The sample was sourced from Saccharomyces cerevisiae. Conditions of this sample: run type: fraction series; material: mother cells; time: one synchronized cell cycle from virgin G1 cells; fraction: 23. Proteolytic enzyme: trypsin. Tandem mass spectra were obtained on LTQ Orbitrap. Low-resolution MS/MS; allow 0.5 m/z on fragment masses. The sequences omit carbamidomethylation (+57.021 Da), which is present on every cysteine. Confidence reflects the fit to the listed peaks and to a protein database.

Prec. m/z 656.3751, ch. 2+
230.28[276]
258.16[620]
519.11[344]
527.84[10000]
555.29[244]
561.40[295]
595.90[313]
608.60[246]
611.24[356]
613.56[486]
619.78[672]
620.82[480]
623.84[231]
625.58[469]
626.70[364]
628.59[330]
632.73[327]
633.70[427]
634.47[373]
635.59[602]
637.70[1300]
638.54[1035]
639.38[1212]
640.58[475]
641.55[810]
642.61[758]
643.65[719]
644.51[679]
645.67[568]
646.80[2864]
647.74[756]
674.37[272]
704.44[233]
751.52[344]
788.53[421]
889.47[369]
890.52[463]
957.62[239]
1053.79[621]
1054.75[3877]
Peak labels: none made
Best match: not identified
Observed mass: 1310.736 Da